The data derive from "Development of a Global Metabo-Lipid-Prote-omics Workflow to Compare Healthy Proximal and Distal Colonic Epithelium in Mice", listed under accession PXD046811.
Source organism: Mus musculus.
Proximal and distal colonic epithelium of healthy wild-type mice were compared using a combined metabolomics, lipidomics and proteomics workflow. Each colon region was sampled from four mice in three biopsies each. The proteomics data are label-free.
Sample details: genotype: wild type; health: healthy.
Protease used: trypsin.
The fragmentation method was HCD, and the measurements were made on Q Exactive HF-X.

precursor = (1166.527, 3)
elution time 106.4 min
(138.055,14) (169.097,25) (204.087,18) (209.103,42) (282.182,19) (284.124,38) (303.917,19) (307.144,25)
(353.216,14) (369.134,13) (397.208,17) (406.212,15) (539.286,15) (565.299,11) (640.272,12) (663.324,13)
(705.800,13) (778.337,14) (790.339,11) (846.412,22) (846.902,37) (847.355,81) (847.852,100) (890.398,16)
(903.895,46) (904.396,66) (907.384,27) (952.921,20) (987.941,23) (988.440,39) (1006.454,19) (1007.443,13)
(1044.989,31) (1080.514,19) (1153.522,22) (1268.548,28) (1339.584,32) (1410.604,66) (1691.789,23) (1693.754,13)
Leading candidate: AHC(+57.02)LSEVEHDTMPADLPAIAADFVEDQEVC(+57.02)K, 0.99
Mods: carbamidomethylation on C3 and carbamidomethylation on C30
Matched intensity: 71%
Organism: Mus musculus
Peaks accounted for: 307.144 y2, 406.212 y3, 778.337 y6, 907.384 y7, 1006.454 y8, 1153.522 y9, 1268.548 y10, 1339.584 y11, 1691.789 y15, 209.103 b2, 369.134 b3, 640.272 b11++, 705.800 b12++, 847.355 b15++, 903.895 b16++, 987.941 b18++, 988.440 y8-H2O, 169.097 PA internal, 282.182 LPA internal, 284.124 PAD internal, 353.216 PAIA internal, 397.208 PADL internal, 539.286 PAIAAD internal, 565.299 PADLPA internal, 847.852 b15++ iso1, 904.396 b16++ iso1